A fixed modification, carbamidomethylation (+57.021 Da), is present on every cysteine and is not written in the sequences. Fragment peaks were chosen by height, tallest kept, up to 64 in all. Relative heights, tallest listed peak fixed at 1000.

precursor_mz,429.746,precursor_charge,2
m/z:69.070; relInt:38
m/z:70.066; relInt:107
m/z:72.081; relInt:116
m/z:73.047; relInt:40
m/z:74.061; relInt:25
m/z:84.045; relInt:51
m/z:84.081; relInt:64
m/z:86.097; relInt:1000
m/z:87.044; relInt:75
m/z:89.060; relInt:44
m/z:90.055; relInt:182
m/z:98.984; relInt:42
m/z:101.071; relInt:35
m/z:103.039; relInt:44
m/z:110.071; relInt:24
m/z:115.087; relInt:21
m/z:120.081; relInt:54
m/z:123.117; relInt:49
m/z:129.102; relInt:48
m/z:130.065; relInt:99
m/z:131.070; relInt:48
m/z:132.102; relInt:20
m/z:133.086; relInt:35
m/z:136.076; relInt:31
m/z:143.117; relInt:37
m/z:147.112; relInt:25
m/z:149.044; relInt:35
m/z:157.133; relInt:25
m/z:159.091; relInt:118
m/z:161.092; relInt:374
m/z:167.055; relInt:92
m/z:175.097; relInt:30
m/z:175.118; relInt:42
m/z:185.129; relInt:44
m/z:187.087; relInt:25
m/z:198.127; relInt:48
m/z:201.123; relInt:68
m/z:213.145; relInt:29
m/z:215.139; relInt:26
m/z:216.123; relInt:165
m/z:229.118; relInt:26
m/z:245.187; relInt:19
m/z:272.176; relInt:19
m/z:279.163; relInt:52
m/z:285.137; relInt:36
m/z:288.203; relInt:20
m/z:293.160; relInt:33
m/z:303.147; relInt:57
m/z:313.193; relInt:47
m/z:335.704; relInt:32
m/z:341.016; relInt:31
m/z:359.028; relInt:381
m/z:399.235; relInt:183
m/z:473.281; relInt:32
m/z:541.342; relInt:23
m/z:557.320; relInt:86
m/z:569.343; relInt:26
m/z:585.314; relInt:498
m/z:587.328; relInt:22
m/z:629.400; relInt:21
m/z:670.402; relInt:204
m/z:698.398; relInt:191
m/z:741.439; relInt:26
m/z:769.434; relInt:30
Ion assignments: 90.06 y1; 161.09 y2; 399.24 b3; 585.31 b4; 293.16 b4^2+; 698.40 b5; 769.43 b6; 557.32 a4; 670.40 a5; 741.44 a6; 157.13 internal-IA-28; 185.13 internal-IA; 84.05 imm. E-18; 86.10 imm. L/I; 159.09 imm. W
Best match: RLEWIAA
Certainty: 80%

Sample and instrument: Proteins were subjected to digestion with trypsin. Acquisition: HCD on Q Exactive.